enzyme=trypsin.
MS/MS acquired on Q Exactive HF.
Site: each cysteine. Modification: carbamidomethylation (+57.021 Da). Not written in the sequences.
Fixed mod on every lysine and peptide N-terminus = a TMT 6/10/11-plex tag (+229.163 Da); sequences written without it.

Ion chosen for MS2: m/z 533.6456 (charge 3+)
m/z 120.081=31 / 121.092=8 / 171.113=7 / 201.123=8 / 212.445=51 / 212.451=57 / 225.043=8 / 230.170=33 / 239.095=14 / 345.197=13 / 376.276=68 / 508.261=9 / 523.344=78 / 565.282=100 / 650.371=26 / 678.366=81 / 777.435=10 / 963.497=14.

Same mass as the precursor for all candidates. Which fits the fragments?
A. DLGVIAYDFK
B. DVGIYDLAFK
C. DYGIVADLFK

C. A count of matched b and y ions gives 3 for A, 4 for B and 8 for C.

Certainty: confident, 99%
Fragment annotation: 376.28 is y1 | 523.34 is y2 | 345.20 is b1 | 508.26 is b2 | 565.28 is b3 | 678.37 is b4 | 777.44 is b5 | 963.50 is b7 | 650.37 is a4 | 171.11 is int. GI | 120.08 is F immonium | 230.17 is cleaved tag